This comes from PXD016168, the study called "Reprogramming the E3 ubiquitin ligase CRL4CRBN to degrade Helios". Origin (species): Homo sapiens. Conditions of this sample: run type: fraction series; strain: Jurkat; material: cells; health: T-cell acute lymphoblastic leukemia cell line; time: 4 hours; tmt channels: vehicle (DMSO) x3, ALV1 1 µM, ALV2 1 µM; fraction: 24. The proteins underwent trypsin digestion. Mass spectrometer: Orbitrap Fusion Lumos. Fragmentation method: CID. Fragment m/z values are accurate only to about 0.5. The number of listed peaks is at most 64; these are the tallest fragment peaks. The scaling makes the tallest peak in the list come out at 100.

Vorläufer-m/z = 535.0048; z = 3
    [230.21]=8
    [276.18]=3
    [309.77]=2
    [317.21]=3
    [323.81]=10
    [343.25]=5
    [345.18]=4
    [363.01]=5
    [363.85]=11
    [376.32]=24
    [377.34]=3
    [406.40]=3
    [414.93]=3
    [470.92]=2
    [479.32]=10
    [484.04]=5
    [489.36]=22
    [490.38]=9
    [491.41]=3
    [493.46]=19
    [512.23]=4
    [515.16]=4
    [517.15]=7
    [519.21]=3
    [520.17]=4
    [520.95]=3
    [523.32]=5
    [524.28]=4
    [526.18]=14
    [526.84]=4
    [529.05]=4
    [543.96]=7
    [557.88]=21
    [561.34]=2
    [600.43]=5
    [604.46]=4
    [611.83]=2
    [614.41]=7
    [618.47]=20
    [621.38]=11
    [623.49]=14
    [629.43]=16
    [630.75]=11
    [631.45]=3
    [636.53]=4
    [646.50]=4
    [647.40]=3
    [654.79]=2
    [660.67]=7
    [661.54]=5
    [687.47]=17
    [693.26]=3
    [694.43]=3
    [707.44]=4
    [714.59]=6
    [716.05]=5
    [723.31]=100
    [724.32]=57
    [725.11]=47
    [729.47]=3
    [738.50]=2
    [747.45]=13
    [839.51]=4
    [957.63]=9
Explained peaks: 376.32 is y1+, 489.36 is y2+, 618.47 is y3+, 747.45 is y4+, 957.63 is y6+, 479.32 is y6++, 630.75 is y8++, 343.25 is b1+, 646.50 is b3+, 323.81 is b3++, 493.46 is b6++, 614.41 is b8++, 600.43 is y3-H2O+, 629.43 is b3-NH3+, 377.34 is y1+ iso1
Suggested sequence: [+229.1629]-LFRPIEELK[+229.1629]
Estimated confidence: very strong
Modified residues: a TMT 6/10/11-plex tag on the N-terminus and a TMT 6/10/11-plex tag on K9
Precursor error: +0.9 ppm
Share of listed intensity explained: 28%
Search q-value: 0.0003
Source protein: Nucleotide exchange factor SIL1 (SIL1, Q9H173)
Residues: 160-168